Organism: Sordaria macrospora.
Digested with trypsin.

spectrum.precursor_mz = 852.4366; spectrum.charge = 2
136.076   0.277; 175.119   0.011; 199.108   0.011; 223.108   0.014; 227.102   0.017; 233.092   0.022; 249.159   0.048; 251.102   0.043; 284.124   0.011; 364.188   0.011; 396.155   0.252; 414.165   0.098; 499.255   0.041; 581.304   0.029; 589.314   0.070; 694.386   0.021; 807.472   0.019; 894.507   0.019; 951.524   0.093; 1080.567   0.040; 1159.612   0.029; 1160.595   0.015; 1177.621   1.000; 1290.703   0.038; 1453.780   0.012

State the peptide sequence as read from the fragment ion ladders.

Since the precursor at m/z 852.4366 has charge 2+, its neutral mass is 1702.859 Da.

Reading from the C-terminal end, the y series starts at water plus a proton (19.018):
y1 175.119: +156.101 = R
y? 581.304: +406.185 = a gap that this step does not resolve
y? 694.386: +113.082 = L/I
y? 807.472: +113.086 = L/I
y? 894.507: +87.035 = S
y? 951.524: +57.017 = G
y? 1080.567: +129.043 = E
y? 1177.621: +97.054 = P
y? 1290.703: +113.082 = L/I
y? 1453.780: +163.077 = Y
Final y -> MH+: 250.09 = a gap that could be S + Y

The b ladder begins at 1.007 (a proton) and is read from the N-terminus:
b2 251.102: +250.095 = a gap that could be S + Y
b3 414.165: +163.063 = Y

So far the sequence reads [250.095]YLPEGSLL[406.185]R, with masses in place of the unread parts. L = Leu or Ile.

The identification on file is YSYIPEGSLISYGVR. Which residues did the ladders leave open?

YS accounts for the 250.095 gap (calc. 250.095).
SYGV accounts for the 406.185 gap (calc. 406.185).
The peptide's calculated mass is 1702.857 Da.

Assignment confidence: near certain
Annotation:
- 1177.621: y11
- 136.076: immonium Y
- 396.155: b3-H2O
- 414.165: b3
- 951.524: y9
- 589.314: y11^2
- 251.102: b2
- 1080.567: y10
- 1290.703: y12
- 581.304: y5
- 1159.612: y11-H2O
- 233.092: b2-H2O
- 694.386: y6
- 807.472: y7
- 894.507: y8
- 227.102: int(PE)
- 1160.595: y11-NH3
- 223.108: a2
- 1453.780: y13
- 175.119: y1
- 364.188: int(SYI)
- 199.108: int(PE-CO)
- 284.124: int(PEG)